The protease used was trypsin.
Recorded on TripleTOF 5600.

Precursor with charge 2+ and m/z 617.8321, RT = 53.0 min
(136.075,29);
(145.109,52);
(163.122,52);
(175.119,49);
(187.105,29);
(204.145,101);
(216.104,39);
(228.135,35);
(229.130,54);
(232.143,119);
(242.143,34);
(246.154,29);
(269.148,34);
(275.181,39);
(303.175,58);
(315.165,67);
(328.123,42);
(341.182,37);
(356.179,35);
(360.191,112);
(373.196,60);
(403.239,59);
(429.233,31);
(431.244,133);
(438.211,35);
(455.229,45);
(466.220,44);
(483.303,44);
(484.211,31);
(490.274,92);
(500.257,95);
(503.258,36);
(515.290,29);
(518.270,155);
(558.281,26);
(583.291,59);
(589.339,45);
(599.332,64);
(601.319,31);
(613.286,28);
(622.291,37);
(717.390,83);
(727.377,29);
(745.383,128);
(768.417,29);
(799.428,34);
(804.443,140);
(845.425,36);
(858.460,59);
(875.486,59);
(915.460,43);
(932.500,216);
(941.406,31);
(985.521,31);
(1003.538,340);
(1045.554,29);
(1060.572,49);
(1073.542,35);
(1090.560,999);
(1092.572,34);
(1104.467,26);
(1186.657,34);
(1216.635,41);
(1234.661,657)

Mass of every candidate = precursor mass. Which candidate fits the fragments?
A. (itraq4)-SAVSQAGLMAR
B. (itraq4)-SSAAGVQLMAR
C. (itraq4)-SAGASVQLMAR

C
How many b and y ions does each candidate match? 9 for A, 8 for B and 13 for C.

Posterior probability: 99%
Ions assigned:
145.11,tag ion
175.12,y1
204.15,a1
229.13,y2-NH3
232.14,b1
246.15,y2
275.18,a2
303.18,b2
315.17,SVQ internal
429.23,y8-H2O^2
431.24,b4
490.27,y4
500.26,b5-H2O
518.27,b5
599.33,b6-H2O
601.32,y5-NH3
727.38,b7-H2O
745.38,b7
804.44,y7
858.46,y8-NH3
875.49,y8
915.46,y9-NH3
932.50,y9
985.52,y10-H2O
1003.54,y10
1060.57,b10